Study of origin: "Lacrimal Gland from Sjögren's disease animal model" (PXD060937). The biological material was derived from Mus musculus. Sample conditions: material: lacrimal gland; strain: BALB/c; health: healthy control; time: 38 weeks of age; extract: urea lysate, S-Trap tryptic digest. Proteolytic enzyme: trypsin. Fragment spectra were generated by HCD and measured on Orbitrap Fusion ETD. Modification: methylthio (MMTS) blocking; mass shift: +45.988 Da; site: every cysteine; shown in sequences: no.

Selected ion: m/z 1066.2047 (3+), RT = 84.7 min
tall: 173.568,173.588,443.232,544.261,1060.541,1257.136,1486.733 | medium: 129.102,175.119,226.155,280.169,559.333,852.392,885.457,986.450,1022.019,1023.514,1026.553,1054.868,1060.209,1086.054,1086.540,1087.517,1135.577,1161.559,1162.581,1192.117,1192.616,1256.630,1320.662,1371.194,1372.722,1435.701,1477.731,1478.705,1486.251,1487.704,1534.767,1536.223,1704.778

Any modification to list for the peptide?
No, there is none to report.

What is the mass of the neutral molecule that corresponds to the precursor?
With 1.00728 as the proton mass, (m/z − 1.00728) × 3 = 3195.592 Da.

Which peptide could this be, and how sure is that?
KPTETQELVQQVLSLATQDSDNPDLRDR
Estimated confidence: 0.99

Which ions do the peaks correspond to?
y1 175.119, y4 559.333, y4^2 280.169, y7 885.457, y7^2 443.232, y9 1087.517, y9^2 544.261, y18^2 1022.019, y19^2 1086.054, y20^2 1135.577, y21^2 1192.117, y22^2 1256.630, y23^2 1320.662, y24^2 1371.194, y25^2 1435.701, y26^2 1486.251, y27^2 1534.767, y27^3 1023.514, b2 226.155, b9 1026.553, y26-17^2 1477.731, precursor-18^3 1060.209, precursor-17^3 1060.541, y21^2 iso1 1192.616, y22^2 iso1 1257.136